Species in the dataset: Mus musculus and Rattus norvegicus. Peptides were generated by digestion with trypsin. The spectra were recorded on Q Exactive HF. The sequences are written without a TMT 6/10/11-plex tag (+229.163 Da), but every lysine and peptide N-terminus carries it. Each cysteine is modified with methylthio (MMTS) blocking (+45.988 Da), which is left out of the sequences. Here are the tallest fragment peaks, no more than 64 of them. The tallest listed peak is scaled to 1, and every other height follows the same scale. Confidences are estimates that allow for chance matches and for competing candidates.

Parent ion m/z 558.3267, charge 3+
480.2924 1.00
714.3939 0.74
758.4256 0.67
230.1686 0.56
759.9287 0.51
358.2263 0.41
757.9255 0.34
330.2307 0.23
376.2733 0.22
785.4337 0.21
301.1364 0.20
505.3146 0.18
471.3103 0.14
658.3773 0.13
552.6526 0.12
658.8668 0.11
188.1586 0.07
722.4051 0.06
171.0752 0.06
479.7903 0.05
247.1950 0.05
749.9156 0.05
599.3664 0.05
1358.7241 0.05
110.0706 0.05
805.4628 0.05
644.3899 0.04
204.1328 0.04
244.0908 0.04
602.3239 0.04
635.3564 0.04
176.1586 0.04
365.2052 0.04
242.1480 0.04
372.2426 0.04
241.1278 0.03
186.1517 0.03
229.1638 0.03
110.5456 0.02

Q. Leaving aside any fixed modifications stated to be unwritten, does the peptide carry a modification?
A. The answer is no.

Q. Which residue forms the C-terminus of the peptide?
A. K = lysine.

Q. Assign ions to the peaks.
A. y1 +K at 376.2733; y2 +E at 505.3146; y6^2 at 480.2924; y9^2 +IQD at 658.3773; b1 +Q at 358.2263; b2 +I at 471.3103; b3 +Q at 599.3664; b4 +D at 714.3939; b5 +A at 785.4337; y3-NH3 at 644.3899; y4-NH3 at 758.4256; a1 at 330.2307; parent-NH3^3 at 552.6526; int(IQ) at 242.1480; int(QD) at 244.0908; cleaved tag at 230.1686

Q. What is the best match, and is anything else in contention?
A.
  QIQDAINREK (0.99)

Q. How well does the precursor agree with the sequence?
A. With a calculated m/z of 558.3297, the error comes to -5.4 ppm.

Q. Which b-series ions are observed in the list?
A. b1, b2, b3, b4 and b5.